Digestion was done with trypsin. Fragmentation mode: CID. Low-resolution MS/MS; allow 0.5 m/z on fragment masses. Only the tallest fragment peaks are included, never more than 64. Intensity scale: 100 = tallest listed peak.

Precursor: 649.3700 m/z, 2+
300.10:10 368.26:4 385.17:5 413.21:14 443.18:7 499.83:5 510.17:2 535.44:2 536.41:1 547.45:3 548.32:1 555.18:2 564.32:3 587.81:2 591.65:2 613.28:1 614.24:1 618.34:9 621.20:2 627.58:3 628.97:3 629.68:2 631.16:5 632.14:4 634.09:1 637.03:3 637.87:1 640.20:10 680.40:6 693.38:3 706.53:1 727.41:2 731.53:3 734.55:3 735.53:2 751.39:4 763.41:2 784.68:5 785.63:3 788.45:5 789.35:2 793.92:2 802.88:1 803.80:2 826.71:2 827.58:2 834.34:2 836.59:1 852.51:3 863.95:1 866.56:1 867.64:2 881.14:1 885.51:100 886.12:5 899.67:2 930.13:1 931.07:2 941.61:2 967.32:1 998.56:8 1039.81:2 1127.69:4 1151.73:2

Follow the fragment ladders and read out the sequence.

Neutral precursor mass: 1296.725 Da, from m/z 649.3700 at charge 2+.

Stepping through the y ions from the C-terminus, beginning from water plus a proton (19.018):
y(n) 547.45: +528.43 = a stretch of undetermined residues
y(n) 618.34: +70.89 = A
y(n) 731.53: +113.19 = L/I
y(n) 788.45: +56.92 = G
y(n) 885.51: +97.06 = P
y(n) 998.56: +113.05 = L/I
y(n) 1127.69: +129.13 = E
Going from the last y ion to the whole peptide (MH+): 170.04 = tentatively A + V, or G + L/I, order unknown

With a proton (1.007) as the starting point, the b ladder from the N-terminus reads:
b(n) 300.10: +299.09 = tentatively L/I + W, order unknown
b(n) 413.21: +113.11 = L/I
b(n) 510.17: +96.96 = P
b(n) 680.40: +170.23 = tentatively A + V, or G + L/I, order unknown
b(n) 751.39: +70.99 = A
b(n) 852.51: +101.12 = T
b(n) 1151.73: +299.22 = tentatively L/I + W, order unknown
Delta (MH+ - H2O - last b): 127.99 = K/Q

Together the steps give <170.04>ELPGLAT<299.22>(K/Q), with each open stretch written as its mass. L stands for leucine or isoleucine, which have the same mass.

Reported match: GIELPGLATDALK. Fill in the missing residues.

170.04: GI, 170.106 by calculation
299.22: DAL, 299.148 by calculation
The peptide's calculated mass is 1296.729 Da.

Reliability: very high
Labelled peaks:
885.51: y9
413.21: b4
300.10: b3
640.20: precursor-H2O^2
618.34: y6
998.56: y10
443.18: y9^2
680.40: b7
499.83: y10^2
385.17: a4
788.45: y8
1127.69: y11
751.39: b8
731.53: y7
564.32: y11^2
547.45: y5
852.51: b9
1151.73: b12
510.17: b5
867.64: y9-H2O
789.35: y8 M+1
548.32: y5 M+1